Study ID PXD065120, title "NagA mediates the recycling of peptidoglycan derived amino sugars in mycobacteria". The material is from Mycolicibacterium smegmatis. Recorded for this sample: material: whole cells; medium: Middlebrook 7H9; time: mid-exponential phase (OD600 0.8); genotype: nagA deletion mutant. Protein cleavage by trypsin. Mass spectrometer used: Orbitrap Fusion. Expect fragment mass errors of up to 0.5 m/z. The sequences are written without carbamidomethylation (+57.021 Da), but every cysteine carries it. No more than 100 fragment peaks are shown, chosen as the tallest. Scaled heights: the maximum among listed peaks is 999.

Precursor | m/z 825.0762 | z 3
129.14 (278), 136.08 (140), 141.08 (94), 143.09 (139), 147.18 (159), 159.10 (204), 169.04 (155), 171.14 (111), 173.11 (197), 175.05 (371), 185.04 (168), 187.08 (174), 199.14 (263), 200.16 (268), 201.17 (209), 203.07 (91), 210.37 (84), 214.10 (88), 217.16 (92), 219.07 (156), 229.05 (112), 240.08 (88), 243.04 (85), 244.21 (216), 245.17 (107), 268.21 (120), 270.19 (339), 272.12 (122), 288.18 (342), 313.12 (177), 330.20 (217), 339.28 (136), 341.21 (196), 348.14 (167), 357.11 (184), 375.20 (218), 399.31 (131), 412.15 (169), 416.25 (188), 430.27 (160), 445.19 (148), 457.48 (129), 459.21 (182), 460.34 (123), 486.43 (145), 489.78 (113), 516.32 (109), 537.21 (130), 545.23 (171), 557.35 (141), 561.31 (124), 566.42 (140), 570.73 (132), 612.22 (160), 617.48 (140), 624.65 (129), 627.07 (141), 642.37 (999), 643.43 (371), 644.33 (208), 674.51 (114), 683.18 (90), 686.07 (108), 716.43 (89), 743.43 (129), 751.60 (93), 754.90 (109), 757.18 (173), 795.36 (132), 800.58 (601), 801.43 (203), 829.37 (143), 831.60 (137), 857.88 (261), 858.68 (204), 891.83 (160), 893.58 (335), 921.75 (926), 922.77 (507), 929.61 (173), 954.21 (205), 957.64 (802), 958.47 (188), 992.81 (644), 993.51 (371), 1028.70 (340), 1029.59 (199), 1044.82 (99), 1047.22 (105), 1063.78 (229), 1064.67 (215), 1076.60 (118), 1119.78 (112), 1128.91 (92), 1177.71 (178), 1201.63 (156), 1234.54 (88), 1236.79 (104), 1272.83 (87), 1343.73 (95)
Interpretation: MSEAAAAGADSLFPAGLRDPEGLAR, 0.99
Calculated mass: 2472.2067 Da
Mass error: +0.0 ppm
Matched intensity: 24%
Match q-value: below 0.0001
Protein match: Transferase (MSMEG_0422, A0QPJ7)
Residues: 178-202
Annotation: 175.05 is y1 | 416.25 is y4 | 545.23 is y5 | 642.37 is y6 | 457.48 is y8++ | 921.75 is y18++ | 992.81 is y20++ | 1063.78 is y22++ | 219.07 is b2 | 348.14 is b3 | 561.31 is b6 | 341.21 is y3-H2O | 330.20 is b3-H2O | 643.43 is y6 13C